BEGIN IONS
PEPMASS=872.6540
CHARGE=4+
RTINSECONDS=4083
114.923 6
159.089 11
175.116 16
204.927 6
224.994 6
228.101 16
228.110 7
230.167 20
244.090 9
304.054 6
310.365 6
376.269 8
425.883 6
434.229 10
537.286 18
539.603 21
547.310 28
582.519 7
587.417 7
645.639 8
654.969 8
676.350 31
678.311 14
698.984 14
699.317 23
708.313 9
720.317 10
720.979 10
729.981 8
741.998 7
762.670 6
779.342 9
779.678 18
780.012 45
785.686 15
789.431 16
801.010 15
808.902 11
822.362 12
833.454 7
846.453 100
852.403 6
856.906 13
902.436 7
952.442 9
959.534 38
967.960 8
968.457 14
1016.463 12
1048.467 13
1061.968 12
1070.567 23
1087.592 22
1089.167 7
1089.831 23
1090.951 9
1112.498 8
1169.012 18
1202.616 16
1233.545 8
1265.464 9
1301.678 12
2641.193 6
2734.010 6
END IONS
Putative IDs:
- (tmt)-K(tmt)M(ox)QC(cam)DQSRGDC(cam)WC(cam)VDQLGLELTGTR	high
PTMs: a TMT 6/10/11-plex tag on the N-terminus, a TMT 6/10/11-plex tag on K1, oxidation on M2, carbamidomethylation on C4, carbamidomethylation on C11 and carbamidomethylation on C13; Chemical formula: C137[13C]8H237N41[15N]2O48S4; Calculated monoisotopic mass: 3486.6518 Da; Precursor error: -18.6 ppm; Cleavages seen: 12 of 24; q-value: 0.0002; Observed mass: 3486.587 Da
Ions assigned: 159.089 = imm(W), 175.116 = y1, 230.167 = whole tag, 434.229 = y4, 547.310 = y5, 587.417 = b1, 676.350 = y6, 762.670 = b14³⁺, 789.431 = y7, 801.010 = b15³⁺, 846.453 = y8, 959.534 = y9, 1070.567 = y10-NH3, 1087.592 = y10, 1202.616 = y11, 1233.545 = y21²⁺, 1301.678 = y12

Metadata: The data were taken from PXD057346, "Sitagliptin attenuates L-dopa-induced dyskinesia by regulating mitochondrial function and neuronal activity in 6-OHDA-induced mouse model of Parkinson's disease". The sample comes from Mus musculus. Sample conditions: run type: fraction series; material: striatum; mixed conditions: vehicle + L-dopa and sitagliptin + L-dopa; fraction: fraction 03. Proteins were digested with trypsin. MS2 spectra: HCD, acquired on Orbitrap Exploris 240.